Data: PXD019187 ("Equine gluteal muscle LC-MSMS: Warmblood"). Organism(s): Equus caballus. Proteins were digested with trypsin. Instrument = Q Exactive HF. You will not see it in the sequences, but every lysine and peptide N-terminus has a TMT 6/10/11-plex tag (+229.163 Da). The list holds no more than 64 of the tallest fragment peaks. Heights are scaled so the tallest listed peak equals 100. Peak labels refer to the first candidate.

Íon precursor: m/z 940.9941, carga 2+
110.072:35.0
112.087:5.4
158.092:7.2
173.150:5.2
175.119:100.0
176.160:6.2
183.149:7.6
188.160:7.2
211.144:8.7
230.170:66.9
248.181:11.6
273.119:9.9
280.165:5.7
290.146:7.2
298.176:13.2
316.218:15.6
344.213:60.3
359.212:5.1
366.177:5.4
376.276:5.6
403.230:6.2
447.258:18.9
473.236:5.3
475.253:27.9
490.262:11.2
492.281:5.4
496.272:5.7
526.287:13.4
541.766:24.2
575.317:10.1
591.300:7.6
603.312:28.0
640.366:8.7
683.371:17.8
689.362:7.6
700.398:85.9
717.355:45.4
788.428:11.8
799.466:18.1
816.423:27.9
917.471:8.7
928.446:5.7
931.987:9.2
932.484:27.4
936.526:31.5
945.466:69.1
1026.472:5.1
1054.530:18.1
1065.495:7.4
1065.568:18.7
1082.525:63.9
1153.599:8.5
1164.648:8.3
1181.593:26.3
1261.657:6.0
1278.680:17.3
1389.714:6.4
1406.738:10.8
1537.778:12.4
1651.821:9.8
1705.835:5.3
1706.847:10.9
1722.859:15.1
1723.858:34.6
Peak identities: 110.072 = imm. H, 112.087 = imm. R-17, 158.092 = y1-17, 175.119 = y1, 183.149 = int(PL-28), 211.144 = int(PL), 230.170 = whole tag, 273.119 = y2-17, 280.165 = int(PLS-18), 290.146 = y2, 298.176 = int(PLS), 316.218 = a1, 344.213 = b1, 366.177 = int(VEH), 403.230 = y3, 447.258 = a2, 473.236 = y4-17, 475.253 = b2, 490.262 = y4, 526.287 = int(PLSLD), 541.766 = b7(2+), 575.317 = a3, 591.300 = b8(2+), 603.312 = b3, 683.371 = y6-17, 689.362 = a4, 700.398 = y6, 717.355 = b4, 788.428 = a5, 799.466 = y7, 816.423 = b5, 917.471 = a6, 928.446 = b6-17, 931.987 = prec-18(2+), 932.484 = prec-17(2+), 936.526 = y8, 945.466 = b6, 1054.530 = a7, 1065.495 = b7-17, 1065.568 = y9, 1082.525 = b7, 1153.599 = a8, 1181.593 = b8, 1389.714 = y12-17, 1406.738 = y12, 1537.778 = y13
Possible peptides:
1. NMQNVEHVPLSLDR	99%
Elemental formula: C77[13C]4H134N23[15N]O25S
Calculated monoisotopic mass: 1879.9777 Da
Explained intensity: 86%
Bonds covered: 12 of 13
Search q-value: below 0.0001
Protein match: Proteasome subunit beta type-1 (PSMB1, F6YYB1)
Organism: Equus caballus
Residues whose order the peaks leave open: P9-L10